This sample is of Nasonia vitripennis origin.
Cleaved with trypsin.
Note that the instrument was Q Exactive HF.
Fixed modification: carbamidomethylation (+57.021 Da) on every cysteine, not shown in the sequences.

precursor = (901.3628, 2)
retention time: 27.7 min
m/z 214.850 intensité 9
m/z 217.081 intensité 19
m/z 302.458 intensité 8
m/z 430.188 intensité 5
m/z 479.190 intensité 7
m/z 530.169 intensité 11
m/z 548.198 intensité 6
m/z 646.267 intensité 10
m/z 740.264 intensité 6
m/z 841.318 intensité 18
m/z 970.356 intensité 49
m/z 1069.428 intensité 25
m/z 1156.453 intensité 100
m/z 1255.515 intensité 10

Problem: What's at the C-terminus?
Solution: K, that is, lysine.

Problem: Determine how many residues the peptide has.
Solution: 16 residues.

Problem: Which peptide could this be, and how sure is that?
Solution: TDTDNVSVETCTCGDK, 99%

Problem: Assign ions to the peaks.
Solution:
- y4, 479.190
- y6 +CT, 740.264
- y7 +T, 841.318
- y8 +E, 970.356
- y9 +V, 1069.428
- y10 +S, 1156.453
- y11 +V, 1255.515
- b2 +TD, 217.081
- b6, 646.267
- b5-17, 530.169

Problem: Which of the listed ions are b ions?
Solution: b2 and b6.